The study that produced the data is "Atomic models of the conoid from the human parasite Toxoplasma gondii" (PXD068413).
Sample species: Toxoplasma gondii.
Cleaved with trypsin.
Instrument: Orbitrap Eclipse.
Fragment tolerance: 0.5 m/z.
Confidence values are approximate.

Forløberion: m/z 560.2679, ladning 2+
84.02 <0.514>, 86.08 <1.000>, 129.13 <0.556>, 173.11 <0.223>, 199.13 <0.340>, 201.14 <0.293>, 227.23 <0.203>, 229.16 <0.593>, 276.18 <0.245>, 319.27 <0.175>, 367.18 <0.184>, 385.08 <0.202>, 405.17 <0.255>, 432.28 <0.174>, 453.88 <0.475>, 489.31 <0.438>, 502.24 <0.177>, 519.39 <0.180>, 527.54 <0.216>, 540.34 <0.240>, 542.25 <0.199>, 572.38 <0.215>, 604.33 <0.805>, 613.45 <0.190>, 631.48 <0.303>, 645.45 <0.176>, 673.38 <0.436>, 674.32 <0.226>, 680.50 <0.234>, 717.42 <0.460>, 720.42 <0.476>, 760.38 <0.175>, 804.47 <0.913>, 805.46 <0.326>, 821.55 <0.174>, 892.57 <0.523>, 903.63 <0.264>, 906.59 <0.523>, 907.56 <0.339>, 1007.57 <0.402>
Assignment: ESVSLDNEAR, probability 0.99
Chemical formula: C44H74N14O20
Precursor error: +0.8 ppm
From protein: Transmembrane protein (TGME49_269690, S8F4H5)
Protein's organism: Toxoplasma gondii
Neutral mass: 1118.521 Da
Stretches of unproven order: E1-S2, N7-R10
Annotated peaks: 86.08 [immonium L/I], 804.47 [y7], 604.33 [y5], 229.16 [y2-NH3], 717.42 [y6], 489.31 [y4], 199.13 [b2-H2O], 805.46 [y7 iso1], 631.48 [b6], 903.63 [y8]